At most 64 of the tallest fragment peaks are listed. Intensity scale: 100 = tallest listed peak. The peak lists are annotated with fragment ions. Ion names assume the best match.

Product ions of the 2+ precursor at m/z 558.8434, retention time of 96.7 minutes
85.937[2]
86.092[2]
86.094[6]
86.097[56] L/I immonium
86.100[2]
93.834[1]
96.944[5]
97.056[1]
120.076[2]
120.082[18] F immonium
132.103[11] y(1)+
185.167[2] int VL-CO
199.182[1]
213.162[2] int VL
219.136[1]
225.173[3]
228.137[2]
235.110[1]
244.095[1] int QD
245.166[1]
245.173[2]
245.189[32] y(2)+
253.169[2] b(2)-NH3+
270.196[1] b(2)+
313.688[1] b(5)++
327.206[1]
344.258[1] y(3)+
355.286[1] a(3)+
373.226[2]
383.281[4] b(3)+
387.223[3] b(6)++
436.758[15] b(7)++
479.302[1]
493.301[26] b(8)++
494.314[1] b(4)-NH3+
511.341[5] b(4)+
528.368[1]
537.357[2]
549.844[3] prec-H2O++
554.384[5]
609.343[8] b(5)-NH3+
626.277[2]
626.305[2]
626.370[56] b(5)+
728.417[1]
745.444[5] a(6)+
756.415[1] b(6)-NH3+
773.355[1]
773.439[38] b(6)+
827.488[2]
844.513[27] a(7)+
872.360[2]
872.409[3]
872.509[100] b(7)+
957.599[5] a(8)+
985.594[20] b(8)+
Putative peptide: RLIQDFVLL
Probability correct: 0.99
Calculated mass: 1115.6703 Da; Error: +1.8 ppm; Share of listed intensity explained: 89%; Bond coverage: 7 of 8; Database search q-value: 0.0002; Protein: SH3 domain-binding protein 4 (SH3BP4, Q9P0V3); Measured neutral mass: 1115.672 Da; Stretches of unproven order: R1-L2

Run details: Organism: Homo sapiens. Sample details: run type: fraction series; strain: SK-N-MC expressing HLA-A*02:01; material: cells; health: Ewing sarcoma; treatment: interferon gamma; dose: 100 IU/mL; time: 24 h; extract: HLA class I peptides (bb7.2 immunoprecipitation); fraction: 1. Digestion: none; peptides measured without protease treatment. Fragmentation was carried out by HCD, with Orbitrap Fusion as the instrument.